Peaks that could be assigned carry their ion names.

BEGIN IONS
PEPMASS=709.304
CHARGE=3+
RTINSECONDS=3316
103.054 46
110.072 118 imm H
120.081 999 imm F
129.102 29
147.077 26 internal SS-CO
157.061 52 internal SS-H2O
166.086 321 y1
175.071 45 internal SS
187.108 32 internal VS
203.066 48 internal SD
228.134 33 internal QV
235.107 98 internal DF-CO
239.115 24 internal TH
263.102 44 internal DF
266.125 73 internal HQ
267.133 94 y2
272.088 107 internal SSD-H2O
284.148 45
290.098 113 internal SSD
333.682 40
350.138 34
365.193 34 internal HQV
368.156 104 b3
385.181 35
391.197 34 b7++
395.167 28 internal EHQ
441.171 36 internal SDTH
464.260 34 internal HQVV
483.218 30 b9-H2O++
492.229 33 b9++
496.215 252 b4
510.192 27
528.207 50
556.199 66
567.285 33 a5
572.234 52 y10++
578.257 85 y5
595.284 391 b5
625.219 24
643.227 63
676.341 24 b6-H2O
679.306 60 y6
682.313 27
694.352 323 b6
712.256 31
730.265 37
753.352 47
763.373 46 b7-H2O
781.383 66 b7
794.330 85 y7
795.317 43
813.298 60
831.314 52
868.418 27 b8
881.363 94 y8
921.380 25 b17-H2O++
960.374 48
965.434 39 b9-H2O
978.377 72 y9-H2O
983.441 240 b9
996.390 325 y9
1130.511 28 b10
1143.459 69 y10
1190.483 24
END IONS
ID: TEHQVVSSDFN[Deamidated]SDTHSSTF (high)
Calculated mass: 2124.8872 Da | Matched intensity: 86% | Bond coverage: 14 of 18 | Protein: Glyceraldehyde-3-phosphate dehydrogenase (GAPDH, P04406) | Precursor neutral mass: 2124.890 Da

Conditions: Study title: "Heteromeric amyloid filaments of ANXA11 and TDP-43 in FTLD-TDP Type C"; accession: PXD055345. The sample was sourced from Homo sapiens. Experimental condition: material: prefrontal cortex, sarkosyl-insoluble filament extract; clinical group: FTLD-TDP type C; extract: sarkosyl-insoluble, chymotrypsin digest; fraction: 1. Protease: chymotrypsin. Which instrument and fragmentation? Q Exactive Plus and HCD.